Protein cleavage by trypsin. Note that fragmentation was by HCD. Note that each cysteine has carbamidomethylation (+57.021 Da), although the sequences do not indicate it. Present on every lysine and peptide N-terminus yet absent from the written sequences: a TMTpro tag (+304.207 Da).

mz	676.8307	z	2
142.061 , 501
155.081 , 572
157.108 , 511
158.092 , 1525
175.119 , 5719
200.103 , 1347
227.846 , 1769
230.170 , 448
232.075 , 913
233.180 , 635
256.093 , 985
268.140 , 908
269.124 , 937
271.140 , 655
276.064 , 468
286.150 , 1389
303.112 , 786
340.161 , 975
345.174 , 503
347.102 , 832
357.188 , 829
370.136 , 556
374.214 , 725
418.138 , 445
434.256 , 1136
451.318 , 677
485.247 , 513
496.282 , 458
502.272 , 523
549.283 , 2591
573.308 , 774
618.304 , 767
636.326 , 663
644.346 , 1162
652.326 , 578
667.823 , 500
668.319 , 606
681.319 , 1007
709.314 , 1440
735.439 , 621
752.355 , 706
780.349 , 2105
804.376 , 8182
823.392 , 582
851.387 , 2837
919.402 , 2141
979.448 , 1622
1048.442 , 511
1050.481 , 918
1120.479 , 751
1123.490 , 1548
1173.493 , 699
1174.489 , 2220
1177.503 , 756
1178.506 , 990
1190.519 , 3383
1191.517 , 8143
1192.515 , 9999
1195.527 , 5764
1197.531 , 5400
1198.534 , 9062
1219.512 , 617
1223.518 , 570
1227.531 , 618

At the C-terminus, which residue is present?
Arginine, written R.

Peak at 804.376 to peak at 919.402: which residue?
Gap 115.026: aspartate (D), residue mass 115.027.

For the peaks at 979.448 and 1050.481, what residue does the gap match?
The spacing comes out at 71.033. That corresponds to alanine (A), residue mass 71.037.

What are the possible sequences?
1. EDCAAQAQR, 0.99

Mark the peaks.
y(1)-H2O (157.108) | y(1)-NH3 (158.092) | y(1) (175.119) | internal-AAQ (271.140) | y(2)-NH3 (286.150) | internal-CAA (303.112) | internal-DCA (347.102) | y(3)-NH3 (357.188) | y(3) (374.214) | internal-DCAA (418.138) | b(1) (434.256) | y(4)-NH3 (485.247) | y(4) (502.272) | b(2) (549.283) | y(5) (573.308) | y(6) (644.346) | p-H2O++ (667.823) | p-NH3++ (668.319) | a(3) (681.319) | b(3) (709.314) | a(4) (752.355) | b(4) (780.349) | y(7) (804.376) | a(5) (823.392) | b(5) (851.387) | y(8) (919.402) | b(6) (979.448) | b(7) (1050.481)

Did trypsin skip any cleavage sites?
The peptide contains none.

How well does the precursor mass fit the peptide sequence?
The computed m/z is 676.8310; the error is therefore -0.5 ppm.

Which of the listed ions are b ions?
b1, b2, b3, b4, b5, b6 and b7.

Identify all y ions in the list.
y1, y3, y4, y5, y6, y7 and y8.